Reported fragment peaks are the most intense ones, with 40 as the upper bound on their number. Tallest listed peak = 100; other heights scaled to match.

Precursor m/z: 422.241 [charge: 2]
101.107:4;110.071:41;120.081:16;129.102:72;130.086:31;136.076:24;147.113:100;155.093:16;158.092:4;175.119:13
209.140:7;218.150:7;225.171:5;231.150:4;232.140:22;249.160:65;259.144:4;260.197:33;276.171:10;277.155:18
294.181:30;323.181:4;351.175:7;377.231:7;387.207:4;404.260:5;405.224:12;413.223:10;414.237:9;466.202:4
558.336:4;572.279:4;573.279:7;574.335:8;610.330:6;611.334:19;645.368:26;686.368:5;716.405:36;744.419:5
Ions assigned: y1 = 147.113, y1-H2O = 129.102, y1-NH3 = 130.086, a1 = 101.107
Putative IDs:
1. KGDKPNGK	50%
Precursor neutral mass: 842.467 Da

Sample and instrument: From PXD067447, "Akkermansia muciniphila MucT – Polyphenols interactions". Organism(s): Akkermansia muciniphila ATCC BAA-835. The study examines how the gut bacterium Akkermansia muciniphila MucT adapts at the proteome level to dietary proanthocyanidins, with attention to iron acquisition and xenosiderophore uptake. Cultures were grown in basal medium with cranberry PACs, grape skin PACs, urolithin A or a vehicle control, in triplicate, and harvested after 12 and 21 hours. Cell pellets lysed by sonication in Tris buffer, proteins reduced, alkylated and trypsin digested; peptides analysed by nanoLC-MS/MS on an nLC1000 with an Orbitrap Exploris 480. Digestion enzyme: trypsin. MS/MS on Orbitrap Exploris 480, fragmentation by HCD.